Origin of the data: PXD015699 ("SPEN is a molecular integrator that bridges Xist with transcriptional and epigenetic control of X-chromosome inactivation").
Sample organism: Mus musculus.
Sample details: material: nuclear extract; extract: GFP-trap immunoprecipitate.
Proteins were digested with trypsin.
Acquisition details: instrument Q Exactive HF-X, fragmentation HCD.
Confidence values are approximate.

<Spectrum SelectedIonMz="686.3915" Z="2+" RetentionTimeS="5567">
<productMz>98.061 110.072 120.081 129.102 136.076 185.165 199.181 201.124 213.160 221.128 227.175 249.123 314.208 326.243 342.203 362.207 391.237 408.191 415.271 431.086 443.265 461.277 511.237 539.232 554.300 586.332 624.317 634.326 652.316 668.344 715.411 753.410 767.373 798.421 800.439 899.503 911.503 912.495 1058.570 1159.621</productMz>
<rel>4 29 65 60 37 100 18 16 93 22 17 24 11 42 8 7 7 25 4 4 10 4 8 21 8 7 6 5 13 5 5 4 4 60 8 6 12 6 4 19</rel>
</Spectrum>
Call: IVTFIPFYMIK - firm, 99%
Modifications: none | Calculated monoisotopic mass: 1370.7672 Da | Precursor mass error: +0.9 ppm | Cleavages seen: 6 of 10 | Protein match: Intermembrane lipid transfer protein VPS13A (Vps13a, Q5H8C4) | Protein's organism: Mus musculus | Precursor neutral mass: 1370.768 Da | Order not shown by the fragments: I1-V2, P6-F7, M9-K11
Peak annotations: 185.165 (a2), 213.160 (b2), 120.081 (immonium F), 798.421 (y6), 129.102 (y1-H2O), 136.076 (immonium Y), 408.191 (int PFY), 249.123 (int TF), 221.128 (int TF-CO), 539.232 (int PFYM), 1159.621 (y9), 201.124 (int VT), 652.316 (int PFYMI), 911.503 (y7), 314.208 (b3), 443.265 (b4-H2O), 554.300 (y4), 362.207 (int TFI), 391.237 (y3), 461.277 (b4), 1058.570 (y8)